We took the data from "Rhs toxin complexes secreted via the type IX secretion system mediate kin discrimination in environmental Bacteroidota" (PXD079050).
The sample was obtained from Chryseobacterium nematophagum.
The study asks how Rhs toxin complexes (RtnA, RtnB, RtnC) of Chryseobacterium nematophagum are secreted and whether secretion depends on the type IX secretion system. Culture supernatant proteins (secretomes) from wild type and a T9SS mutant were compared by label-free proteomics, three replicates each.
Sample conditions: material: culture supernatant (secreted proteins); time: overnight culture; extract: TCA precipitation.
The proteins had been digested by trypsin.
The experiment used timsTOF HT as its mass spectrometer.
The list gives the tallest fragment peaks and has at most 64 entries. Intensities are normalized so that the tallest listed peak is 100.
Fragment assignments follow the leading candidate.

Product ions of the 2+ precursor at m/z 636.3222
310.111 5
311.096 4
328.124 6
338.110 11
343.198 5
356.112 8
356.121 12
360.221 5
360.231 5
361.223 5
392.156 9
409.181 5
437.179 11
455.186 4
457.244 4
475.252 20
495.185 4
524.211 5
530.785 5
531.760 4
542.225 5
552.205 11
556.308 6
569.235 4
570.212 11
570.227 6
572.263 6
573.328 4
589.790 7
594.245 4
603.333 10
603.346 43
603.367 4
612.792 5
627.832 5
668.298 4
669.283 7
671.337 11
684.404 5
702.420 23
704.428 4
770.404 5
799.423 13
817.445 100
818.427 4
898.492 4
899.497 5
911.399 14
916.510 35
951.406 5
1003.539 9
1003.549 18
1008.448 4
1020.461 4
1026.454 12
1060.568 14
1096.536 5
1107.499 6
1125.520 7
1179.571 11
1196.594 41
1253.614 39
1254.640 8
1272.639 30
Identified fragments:
- y3+ +NVK, 360.221
- y4+ +D, 475.252
- y5+ +K, 603.346
- y6+ +V, 702.420
- y7+ +D, 817.445
- y8+ +V, 916.510
- y9+ +S, 1003.539
- y10+ +G, 1060.568
- y10++, 530.785
- b5+, 356.121
- b6+ +V, 455.186
- b7+ +D, 570.212
- b8+ +V, 669.283
- b11+ +KDN, 1026.454
- b12+ +V, 1125.520
- y3-NH3+, 343.198
- y4-H2O+, 457.244
- y6-H2O+, 684.404
- y7-H2O+, 799.423
- y8-H2O+, 898.492
- y8-NH3+, 899.497
- y12-H2O+, 1196.594
- b5-H2O+, 338.110
- b6-H2O+, 437.179
- b7-H2O+, 552.205
- b11-H2O+, 1008.448
- b12-H2O+, 1107.499
- a5+, 328.124
- a7+, 542.225
First choice: GN[Ammonia-loss]GGSVDVKDNVK
Probability correct: 70%
Precursor neutral mass: 1270.630 Da